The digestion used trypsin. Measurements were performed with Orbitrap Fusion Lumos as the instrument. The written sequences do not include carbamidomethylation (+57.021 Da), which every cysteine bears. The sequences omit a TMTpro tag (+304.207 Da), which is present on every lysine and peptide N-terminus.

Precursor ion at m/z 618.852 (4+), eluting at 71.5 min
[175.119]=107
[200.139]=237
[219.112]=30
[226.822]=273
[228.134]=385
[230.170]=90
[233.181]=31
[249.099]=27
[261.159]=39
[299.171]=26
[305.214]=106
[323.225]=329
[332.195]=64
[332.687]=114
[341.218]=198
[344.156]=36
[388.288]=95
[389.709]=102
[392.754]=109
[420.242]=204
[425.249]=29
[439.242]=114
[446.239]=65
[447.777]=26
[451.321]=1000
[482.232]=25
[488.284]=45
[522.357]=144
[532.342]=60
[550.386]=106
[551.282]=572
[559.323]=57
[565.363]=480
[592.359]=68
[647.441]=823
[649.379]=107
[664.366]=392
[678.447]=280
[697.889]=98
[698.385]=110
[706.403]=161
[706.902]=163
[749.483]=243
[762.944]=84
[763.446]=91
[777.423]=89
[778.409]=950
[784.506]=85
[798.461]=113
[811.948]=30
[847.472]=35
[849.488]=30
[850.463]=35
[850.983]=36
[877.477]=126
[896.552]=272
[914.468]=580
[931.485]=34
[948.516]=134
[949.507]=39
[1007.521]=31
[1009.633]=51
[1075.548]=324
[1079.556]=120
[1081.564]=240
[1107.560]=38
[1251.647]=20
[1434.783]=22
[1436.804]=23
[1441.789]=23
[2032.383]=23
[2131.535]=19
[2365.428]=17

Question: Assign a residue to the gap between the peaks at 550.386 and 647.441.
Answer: The gap amounts to 97.055; the matching residue is proline (P) at residue mass 97.053.

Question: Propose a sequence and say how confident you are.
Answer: N(+0.98)MINVALNNGTLQHPVK
Confidence in the match: 0.99

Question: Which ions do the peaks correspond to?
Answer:
y1 451.321
y2 550.386
y3 647.441
y4 784.506
y4++ 392.754
y8++ 592.359
y9++ 649.379
y10++ 706.403
y11++ 762.944
y12++ 798.461
b1 420.242
b2 551.282
b3 664.366
b4 778.409
b5 877.477
b6 948.516
y10-NH3++ 697.889
b6-NH3 931.485
a5 849.488
IN-CO internal 200.139
IN internal 228.134
ALN internal 299.171
tag ion 305.214
y10-NH3++ 13C 698.385
y10++ 13C 706.902
y11++ 13C 763.446

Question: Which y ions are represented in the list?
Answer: y1, y2, y3, y4, y8, y9, y10, y11 and y12.

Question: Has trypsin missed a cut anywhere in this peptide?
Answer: No site was missed.